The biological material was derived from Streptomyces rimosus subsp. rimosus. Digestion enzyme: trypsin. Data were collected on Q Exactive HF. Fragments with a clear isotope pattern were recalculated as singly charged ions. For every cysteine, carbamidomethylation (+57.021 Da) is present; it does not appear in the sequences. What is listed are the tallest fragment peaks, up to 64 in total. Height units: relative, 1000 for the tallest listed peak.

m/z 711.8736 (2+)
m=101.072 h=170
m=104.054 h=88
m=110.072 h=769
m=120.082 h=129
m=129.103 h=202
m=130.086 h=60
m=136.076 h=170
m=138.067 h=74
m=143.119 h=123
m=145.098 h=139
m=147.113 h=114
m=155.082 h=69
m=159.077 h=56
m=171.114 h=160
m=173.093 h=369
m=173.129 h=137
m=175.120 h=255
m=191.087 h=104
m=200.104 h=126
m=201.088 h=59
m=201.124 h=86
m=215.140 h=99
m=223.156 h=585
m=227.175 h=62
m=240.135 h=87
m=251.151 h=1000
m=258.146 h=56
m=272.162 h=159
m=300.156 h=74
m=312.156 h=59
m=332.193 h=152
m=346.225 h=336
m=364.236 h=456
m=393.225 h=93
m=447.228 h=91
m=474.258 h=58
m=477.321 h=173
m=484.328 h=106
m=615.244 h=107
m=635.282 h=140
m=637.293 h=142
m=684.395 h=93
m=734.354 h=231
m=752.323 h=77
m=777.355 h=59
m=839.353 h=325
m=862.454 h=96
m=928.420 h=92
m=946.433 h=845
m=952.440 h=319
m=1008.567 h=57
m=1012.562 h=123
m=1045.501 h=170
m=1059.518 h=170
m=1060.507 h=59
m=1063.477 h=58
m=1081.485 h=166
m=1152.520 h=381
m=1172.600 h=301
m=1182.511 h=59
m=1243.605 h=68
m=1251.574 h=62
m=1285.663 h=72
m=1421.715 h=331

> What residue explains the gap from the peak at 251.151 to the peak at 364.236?
The separation is 113.085, consistent with leucine or isoleucine (L/I) at residue mass 113.084.

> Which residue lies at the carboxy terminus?
K, that is, lysine.

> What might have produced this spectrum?
HLIIPDVGMDGQK
Assignment confidence: 99%

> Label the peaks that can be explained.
{"101.072": "immonium Q", "104.054": "immonium M", "110.072": "immonium H", "129.103": "y1-H2O", "130.086": "y1-NH3", "147.113": "y1", "223.156": "a2", "227.175": "int. LI", "251.151": "b2", "258.146": "y2-NH3", "312.156": "int. PDV", "332.193": "y3", "346.225": "b3-H2O", "364.236": "b3", "477.321": "b4", "615.244": "int. PDVGMD", "635.282": "y6", "734.354": "y7", "928.420": "y9-H2O", "946.433": "y9", "1059.518": "y10", "1172.600": "y11"}

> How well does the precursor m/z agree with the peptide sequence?
Since the calculated m/z is 711.8741, the error works out to -0.7 ppm.

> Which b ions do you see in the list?
b2, b3 and b4.